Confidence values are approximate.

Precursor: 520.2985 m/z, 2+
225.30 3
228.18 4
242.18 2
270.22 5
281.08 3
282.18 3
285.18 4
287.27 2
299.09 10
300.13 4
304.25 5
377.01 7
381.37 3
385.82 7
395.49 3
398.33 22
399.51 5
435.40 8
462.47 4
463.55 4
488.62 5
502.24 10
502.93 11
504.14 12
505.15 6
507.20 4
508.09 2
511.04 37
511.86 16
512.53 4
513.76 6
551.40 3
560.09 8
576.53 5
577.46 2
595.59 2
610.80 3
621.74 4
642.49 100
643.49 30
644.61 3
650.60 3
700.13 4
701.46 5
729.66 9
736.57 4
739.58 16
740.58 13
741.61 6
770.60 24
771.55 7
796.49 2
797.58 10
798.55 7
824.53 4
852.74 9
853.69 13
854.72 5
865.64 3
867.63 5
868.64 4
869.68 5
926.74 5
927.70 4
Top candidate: IGVQPQIER [0.99]
Modifications: none | Calculated mass: 1038.5822 Da | Intensity explained: 48% | Bond coverage: 6 of 8 | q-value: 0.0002 | Neutral mass: 1038.582 Da | Order not shown by the fragments: P5-I7
Interpreted peaks:
225.30 3 unknown
228.18 4 unknown
242.18 2 unknown
270.22 5 b(3)
281.08 3 unknown
282.18 3 unknown
285.18 4 unknown
287.27 2 y(2)-17
299.09 10 unknown
300.13 4 unknown
304.25 5 y(2)
377.01 7 unknown
381.37 3 b(4)-17
385.82 7 unknown
395.49 3 unknown
398.33 22 b(4)
399.51 5 b(4) M+1
435.40 8 y(7)^2
462.47 4 unknown
463.55 4 unknown
488.62 5 unknown
502.24 10 unknown
502.93 11 unknown
504.14 12 unknown
505.15 6 unknown
507.20 4 unknown
508.09 2 unknown
511.04 37 precursor-18^2
511.86 16 unknown
512.53 4 unknown
513.76 6 unknown
551.40 3 unknown
560.09 8 unknown
576.53 5 unknown
577.46 2 unknown
595.59 2 unknown
610.80 3 unknown
621.74 4 unknown
642.49 100 y(5)
643.49 30 y(5) M+1
644.61 3 unknown
650.60 3 unknown
700.13 4 unknown
701.46 5 unknown
729.66 9 unknown
736.57 4 b(7)
739.58 16 unknown
740.58 13 unknown
741.61 6 unknown
770.60 24 y(6)
771.55 7 y(6) M+1
796.49 2 unknown
797.58 10 unknown
798.55 7 unknown
824.53 4 unknown
852.74 9 unknown
853.69 13 unknown
854.72 5 unknown
865.64 3 b(8)
867.63 5 unknown
868.64 4 unknown
869.68 5 y(7)
926.74 5 y(8)
927.70 4 unknown

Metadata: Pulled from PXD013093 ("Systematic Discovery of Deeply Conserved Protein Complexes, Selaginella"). The sample was sourced from Selaginella moellendorffii. Conditions of this sample: run type: fraction series; material: green tissue; extract: native protein extract, size exclusion chromatography; fraction: SEC fraction 04. The proteins were cleaved with trypsin. The measurements were made on Orbitrap Fusion Lumos. Fragments were measured at unit resolution, so match them within 0.5 m/z.